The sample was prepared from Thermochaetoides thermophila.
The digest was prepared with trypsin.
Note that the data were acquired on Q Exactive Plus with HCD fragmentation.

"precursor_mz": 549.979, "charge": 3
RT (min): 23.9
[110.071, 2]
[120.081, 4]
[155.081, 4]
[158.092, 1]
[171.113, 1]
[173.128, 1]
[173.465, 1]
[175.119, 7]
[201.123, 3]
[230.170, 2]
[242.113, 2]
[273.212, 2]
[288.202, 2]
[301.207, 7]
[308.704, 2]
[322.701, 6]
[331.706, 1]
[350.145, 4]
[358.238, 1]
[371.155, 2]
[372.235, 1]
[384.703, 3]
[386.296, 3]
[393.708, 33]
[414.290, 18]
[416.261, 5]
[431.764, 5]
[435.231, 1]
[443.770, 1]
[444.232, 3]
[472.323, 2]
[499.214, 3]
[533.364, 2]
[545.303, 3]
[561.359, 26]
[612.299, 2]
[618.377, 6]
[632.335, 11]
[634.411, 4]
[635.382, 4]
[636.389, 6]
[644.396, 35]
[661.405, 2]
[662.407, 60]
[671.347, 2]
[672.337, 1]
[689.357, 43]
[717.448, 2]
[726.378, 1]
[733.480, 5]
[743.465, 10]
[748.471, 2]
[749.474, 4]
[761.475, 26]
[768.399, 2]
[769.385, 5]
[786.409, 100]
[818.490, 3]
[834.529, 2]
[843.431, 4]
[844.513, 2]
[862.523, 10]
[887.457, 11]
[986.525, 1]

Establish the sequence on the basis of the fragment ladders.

The neutral mass calculated from the precursor m/z 549.979 and charge 3+ is 1646.915 Da.

Starting from water plus a proton (19.018), the y series reads from the C-terminus:
y1 175.119: +156.101 = R
y2 288.202: +113.083 = L/I
y3 416.261: +128.059 = Q
y4 545.303: +129.042 = E
y5 632.335: +87.032 = S
y6 689.357: +57.022 = G
y7 786.409: +97.052 = P
y8 887.457: +101.048 = T
y9 986.525: +99.068 = V
Last y ion to whole peptide (MH+): 661.40 = unidentified residues

b series | from N-terminus | start H+ (1.007):
b1 301.207: +300.200 = A with the terminal +229.16
b2 414.290: +113.083 = L/I
b3 561.359: +147.069 = F
b4 662.407: +101.048 = T
b5 761.475: +99.068 = V
b6 862.523: +101.048 = T

Result: (tmt)-AIFTVTPGSEQIR, 1646.919 Da (calculated). The masses do not tell L from I, so that choice is not read from the ladders.

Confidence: secure, 99%
What each peak is: y7+ 786.409; b4+ 662.407; y6+ 689.357; b4-H2O+ 644.396; y7++ 393.708; b5+ 761.475; b3+ 561.359; b2+ 414.290; y8+ 887.457; y5+ 632.335; b5-H2O+ 743.465; b6+ 862.523; b1+ 301.207; y1+ 175.119; y3+ 416.261; y7-NH3+ 769.385; a5+ 733.480; a4+ 634.411; imm. F 120.081; int PG 155.081; y4+ 545.303; y7-H2O++ 384.703; int TV 201.123; int PGSEQ 499.214; y8++ 444.232; a2+ 386.296; intact tag 230.170; y7-H2O+ 768.399; a3+ 533.364; b6-H2O+ 844.513; int PGSE 371.155; y2+ 288.202; y6-H2O+ 671.347; int PGSEQI 612.299; int PGS 242.113; a6+ 834.529; a1+ 273.212; int TV-CO 173.128; y8-H2O++ 435.231; y9+ 986.525; y6-NH3+ 672.337; y1-NH3+ 158.092